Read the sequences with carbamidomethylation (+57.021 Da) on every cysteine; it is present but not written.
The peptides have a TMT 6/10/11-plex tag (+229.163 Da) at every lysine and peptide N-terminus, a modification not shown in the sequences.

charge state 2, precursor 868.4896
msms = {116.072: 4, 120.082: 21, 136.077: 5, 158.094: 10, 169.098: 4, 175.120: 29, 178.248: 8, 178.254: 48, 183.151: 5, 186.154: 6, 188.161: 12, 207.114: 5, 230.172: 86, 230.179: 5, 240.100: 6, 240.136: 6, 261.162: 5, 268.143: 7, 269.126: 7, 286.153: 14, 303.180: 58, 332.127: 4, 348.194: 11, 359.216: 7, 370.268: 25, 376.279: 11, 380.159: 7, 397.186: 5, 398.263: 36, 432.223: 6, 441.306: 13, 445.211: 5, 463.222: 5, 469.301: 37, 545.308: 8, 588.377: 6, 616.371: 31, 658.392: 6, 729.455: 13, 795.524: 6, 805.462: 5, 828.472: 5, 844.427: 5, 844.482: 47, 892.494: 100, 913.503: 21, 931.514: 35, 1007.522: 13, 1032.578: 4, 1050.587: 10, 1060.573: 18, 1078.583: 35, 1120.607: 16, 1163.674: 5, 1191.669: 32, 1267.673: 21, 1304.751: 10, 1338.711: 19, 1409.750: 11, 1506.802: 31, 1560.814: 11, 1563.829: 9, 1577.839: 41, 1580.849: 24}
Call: PAAFLDSFLIEQR, secure
Mods: only the fixed ones
Calculated mass: 1734.9508 Da
Precursor mass error: +8.0 ppm
Cleavages seen: 12 of 12
From protein: Carbon monoxide dehydrogenase (Dhaf_2798, B8FXA3)
Position in protein: 181-193
Organism: Desulfitobacterium hafniense
Observed mass: 1734.965 Da
Order not fixed by the main ion series: none
Interpreted peaks:
120.08 → immonium F
158.09 → y1-NH3
175.12 → y1
230.17 → intact tag
261.16 → int FL
286.15 → y2-NH3
303.18 → y2
348.19 → int SFL
370.27 → a2
398.26 → b2
432.22 → y3
441.31 → a3
463.22 → int FLDS
469.30 → b3
545.31 → y4
588.38 → a4
616.37 → b4
658.39 → y5
729.46 → b5
805.46 → y6
844.48 → b6
892.49 → y7
913.50 → b7-H2O
931.51 → b7
1007.52 → y8
1050.59 → a8
1060.57 → b8-H2O
1078.58 → b8
1120.61 → y9
1163.67 → a9
1191.67 → b9
1267.67 → y10
1304.75 → b10
1338.71 → y11
1409.75 → y12

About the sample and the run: This one is from Desulfitobacterium hafniense DCB-2. Sample conditions: strain: DCB-2; material: cells; extract: OFF-Gel peptide fraction; fraction: 01. Digestion was done with trypsin. Setup: Orbitrap Fusion Lumos, HCD.